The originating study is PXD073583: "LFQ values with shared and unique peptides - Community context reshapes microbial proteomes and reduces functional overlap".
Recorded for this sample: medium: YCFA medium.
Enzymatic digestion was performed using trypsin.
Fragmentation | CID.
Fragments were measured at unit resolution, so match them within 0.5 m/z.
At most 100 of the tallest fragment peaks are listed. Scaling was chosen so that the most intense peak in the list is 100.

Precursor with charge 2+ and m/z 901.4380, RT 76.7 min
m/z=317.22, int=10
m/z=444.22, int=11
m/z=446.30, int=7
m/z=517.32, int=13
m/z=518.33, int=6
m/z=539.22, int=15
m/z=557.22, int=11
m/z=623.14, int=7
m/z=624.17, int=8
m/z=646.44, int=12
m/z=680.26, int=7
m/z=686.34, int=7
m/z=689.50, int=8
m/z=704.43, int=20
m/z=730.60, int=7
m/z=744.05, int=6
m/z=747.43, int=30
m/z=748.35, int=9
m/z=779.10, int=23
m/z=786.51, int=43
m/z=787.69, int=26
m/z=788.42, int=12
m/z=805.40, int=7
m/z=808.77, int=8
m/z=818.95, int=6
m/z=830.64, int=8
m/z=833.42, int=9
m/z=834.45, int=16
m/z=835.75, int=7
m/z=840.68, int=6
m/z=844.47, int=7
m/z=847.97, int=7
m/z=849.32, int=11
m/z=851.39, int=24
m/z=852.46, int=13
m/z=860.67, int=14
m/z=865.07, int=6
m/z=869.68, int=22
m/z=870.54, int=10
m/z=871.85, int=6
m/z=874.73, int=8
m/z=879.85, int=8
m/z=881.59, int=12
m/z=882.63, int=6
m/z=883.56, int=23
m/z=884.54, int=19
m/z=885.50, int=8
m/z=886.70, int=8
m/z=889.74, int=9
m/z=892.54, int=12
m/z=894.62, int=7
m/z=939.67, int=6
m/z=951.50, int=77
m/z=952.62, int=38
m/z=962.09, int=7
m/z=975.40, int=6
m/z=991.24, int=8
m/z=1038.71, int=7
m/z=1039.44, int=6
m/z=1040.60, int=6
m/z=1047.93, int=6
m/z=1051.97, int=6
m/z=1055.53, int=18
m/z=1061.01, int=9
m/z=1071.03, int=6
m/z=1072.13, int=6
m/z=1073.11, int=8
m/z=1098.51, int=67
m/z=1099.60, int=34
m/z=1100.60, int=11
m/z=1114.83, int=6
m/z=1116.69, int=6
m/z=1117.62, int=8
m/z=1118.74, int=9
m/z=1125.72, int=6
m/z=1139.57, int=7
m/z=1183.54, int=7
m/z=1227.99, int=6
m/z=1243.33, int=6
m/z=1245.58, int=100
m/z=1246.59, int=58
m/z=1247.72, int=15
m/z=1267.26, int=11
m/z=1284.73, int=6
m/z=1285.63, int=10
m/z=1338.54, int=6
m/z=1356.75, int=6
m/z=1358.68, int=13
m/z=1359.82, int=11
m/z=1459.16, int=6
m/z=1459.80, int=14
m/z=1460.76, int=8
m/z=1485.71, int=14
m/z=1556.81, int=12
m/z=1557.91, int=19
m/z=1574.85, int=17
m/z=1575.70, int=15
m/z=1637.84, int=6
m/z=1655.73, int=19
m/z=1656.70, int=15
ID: NIDTLFM[+15.9949]GFTEAEAVK
Conf.: very high
Lower-ranked matches: none in contention
Modified residues: oxidation on M7
Error: +0.6 ppm
Intensity explained: 58%
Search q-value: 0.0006
Assigned peaks:
  317.22 y3
  444.22 b4
  446.30 y4
  517.32 y5
  539.22 b5-18
  557.22 b5
  646.44 y6
  686.34 b6-18
  704.43 b6
  747.43 y7
  748.35 y7 iso1
  833.42 b7-18
  834.45 b7-17
  844.47 y15^2
  851.39 b7
  852.46 b7 iso1
  892.54 precursor-18^2
  894.62 y8
  951.50 y9
  952.62 y9 iso1
  1055.53 b9
  1098.51 y10
  1099.60 y10 iso1
  1139.57 b10-17
  1245.58 y11
  1246.59 y11 iso1
  1285.63 b11
  1338.54 b12-18
  1356.75 b12
  1358.68 y12
  1359.82 y12 iso1
  1459.80 y13
  1460.76 y13 iso1
  1485.71 b13
  1556.81 b14
  1574.85 y14
  1575.70 y14 iso1
  1637.84 b15-18
  1655.73 b15
  1656.70 b15 iso1